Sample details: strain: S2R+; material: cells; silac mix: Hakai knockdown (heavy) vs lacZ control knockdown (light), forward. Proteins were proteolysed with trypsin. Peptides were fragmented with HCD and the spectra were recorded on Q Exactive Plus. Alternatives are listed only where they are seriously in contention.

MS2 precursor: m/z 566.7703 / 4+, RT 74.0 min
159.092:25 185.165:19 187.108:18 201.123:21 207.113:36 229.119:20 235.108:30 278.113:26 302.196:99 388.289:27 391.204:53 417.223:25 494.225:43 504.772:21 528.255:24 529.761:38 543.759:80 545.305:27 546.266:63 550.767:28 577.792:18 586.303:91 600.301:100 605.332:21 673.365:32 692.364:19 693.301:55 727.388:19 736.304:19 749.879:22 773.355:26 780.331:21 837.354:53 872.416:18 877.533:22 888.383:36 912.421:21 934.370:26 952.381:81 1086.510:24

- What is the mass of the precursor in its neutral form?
  From (m/z − 1.00728) × 4 we get 2263.052 Da.

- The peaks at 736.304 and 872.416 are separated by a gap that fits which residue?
  The observed gap, 136.112, agrees with the residue mass of lysine (K) with a heavy SILAC label, 136.109.

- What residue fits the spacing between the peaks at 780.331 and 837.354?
  Here the gap is 57.023, a match for glycine (G) with its residue mass of 57.021.

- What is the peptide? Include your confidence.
  YAGHGSYK[Label:13C(6)15N(2)]DVIIDGSM[Oxidation]EDFK[Label:13C(6)15N(2)]
Assignment confidence: 99%

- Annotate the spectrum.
  b11++ 600.301, y2 302.196, y8 952.381, b10++ 543.759, y4 546.266, y5 693.301, y7 837.354, b9++ 494.225, y8-CH4SO 888.383, a2 207.113, b2 235.108, p-CH4SO++++ 550.767, y7-CH4SO 773.355, y8-H2O 934.370, y3 417.223, b10 1086.510, y4-H2O 528.255, y6 780.331, ID-CO internal 201.123, ID internal 229.119, b7 736.304, b8 872.416

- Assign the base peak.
  m/z 600.301 is labelled b11++, which refers to the first 11 residues (YAGHGSYKDVI), charge 2+.

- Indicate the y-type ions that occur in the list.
  y2, y3, y4, y5, y6, y7 and y8.